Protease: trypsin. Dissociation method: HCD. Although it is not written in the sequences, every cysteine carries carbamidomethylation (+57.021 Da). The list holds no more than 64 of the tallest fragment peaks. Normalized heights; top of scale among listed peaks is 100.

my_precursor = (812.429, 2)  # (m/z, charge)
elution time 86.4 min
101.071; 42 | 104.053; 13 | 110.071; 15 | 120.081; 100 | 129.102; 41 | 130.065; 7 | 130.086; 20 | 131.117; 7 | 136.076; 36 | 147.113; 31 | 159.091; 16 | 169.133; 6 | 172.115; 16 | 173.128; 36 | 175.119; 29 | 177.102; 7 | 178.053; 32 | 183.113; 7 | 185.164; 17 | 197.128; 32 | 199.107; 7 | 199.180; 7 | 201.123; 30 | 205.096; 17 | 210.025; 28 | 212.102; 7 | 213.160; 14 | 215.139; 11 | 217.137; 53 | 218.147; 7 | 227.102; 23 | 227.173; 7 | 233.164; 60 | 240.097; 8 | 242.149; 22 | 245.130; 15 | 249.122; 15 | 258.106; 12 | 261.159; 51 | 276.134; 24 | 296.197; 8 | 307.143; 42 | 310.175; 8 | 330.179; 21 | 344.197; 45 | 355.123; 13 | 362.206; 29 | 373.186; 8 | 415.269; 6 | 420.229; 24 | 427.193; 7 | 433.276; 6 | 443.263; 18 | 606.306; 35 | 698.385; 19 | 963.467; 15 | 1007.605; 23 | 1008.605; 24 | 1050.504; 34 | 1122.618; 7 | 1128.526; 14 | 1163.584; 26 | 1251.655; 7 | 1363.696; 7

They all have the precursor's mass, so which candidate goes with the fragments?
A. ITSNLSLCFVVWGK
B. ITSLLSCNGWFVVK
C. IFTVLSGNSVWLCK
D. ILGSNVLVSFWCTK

Answer C: IFTVLSGNSVWLCK.

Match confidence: 99%
What each peak is: 120.081 imm F; 129.102 y1-H2O; 130.086 y1-NH3; 147.113 y1; 159.091 imm W; 173.128 internal TV-CO; 183.113 internal TV-H2O; 185.164 internal VL-CO; 201.123 internal TV; 213.160 internal VL; 233.164 a2; 249.122 internal FT; 261.159 b2; 307.143 y2; 344.197 b3-H2O; 362.206 b3; 373.186 internal SVW; 420.229 y3; 443.263 b4-H2O; 606.306 y4; 963.467 y8; 1050.504 y9; 1163.584 y10; 1363.696 y12